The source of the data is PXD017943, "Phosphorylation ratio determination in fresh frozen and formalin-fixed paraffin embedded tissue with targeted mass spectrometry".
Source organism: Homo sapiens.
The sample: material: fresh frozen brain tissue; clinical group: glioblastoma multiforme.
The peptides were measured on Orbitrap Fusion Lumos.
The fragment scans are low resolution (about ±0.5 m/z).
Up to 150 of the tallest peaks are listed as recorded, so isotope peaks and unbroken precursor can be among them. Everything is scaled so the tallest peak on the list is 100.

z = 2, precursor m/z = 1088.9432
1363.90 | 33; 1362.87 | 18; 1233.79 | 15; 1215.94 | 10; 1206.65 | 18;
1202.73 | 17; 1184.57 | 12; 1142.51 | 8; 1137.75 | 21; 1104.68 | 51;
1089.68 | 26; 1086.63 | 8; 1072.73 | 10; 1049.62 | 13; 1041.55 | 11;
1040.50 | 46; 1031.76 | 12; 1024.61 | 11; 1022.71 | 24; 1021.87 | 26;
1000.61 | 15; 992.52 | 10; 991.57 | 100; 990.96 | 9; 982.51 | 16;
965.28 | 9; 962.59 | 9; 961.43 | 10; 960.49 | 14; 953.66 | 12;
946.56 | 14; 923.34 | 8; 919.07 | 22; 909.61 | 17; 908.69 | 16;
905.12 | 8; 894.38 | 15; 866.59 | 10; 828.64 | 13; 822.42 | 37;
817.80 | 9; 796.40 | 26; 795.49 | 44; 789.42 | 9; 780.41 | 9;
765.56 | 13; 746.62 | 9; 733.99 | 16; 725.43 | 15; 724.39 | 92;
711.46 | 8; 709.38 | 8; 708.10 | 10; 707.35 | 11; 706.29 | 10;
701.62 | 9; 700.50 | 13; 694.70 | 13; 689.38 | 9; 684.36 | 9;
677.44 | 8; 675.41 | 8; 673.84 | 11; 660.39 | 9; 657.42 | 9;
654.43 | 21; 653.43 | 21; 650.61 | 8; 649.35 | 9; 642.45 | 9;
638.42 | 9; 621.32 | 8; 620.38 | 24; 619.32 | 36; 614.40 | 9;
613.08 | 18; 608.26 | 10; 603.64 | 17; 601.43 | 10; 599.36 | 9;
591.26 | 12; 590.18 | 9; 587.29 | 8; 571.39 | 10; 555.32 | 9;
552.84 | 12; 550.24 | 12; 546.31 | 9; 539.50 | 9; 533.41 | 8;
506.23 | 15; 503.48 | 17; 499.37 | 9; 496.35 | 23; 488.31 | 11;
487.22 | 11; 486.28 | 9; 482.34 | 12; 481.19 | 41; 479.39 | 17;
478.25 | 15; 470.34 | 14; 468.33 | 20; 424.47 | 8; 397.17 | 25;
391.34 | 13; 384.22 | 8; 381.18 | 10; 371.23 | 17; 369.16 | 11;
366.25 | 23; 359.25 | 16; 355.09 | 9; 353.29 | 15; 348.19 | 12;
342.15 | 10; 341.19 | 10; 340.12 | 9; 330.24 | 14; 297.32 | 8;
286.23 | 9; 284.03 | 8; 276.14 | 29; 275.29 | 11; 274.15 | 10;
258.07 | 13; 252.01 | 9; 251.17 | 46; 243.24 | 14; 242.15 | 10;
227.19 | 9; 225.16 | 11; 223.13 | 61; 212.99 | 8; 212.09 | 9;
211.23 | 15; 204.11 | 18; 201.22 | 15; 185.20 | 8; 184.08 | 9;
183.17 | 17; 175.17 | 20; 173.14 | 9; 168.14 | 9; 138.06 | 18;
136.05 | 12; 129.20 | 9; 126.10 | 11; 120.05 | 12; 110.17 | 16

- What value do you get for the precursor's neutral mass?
  The m/z less the proton mass (1.00728), all multiplied by 2, is 2175.872 Da.

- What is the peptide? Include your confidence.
  HIDDS[+79.9663]S[+79.9663]PEDLIAAFTETR (confident)

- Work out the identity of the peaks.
  y6 at 724.39; a2 at 223.13; b2 at 251.17; y7 at 795.49; b4 at 481.19; y2 at 276.14; y7 iso1 at 796.40; b3 at 366.25; y5 at 653.43; y1 at 175.17; b7-H2O at 894.38; y4 at 506.23; y6 iso1 at 725.43; imm(F) at 120.05; b3-H2O at 348.19; b4 iso1 at 482.34; b5-H3PO4 at 550.24; y6-NH3 at 707.35

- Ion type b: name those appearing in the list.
  b2, b3 and b4.

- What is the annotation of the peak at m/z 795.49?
  Peak at m/z 795.49, assigned y7: the last 7 residues (AAFTETR), charge 1+.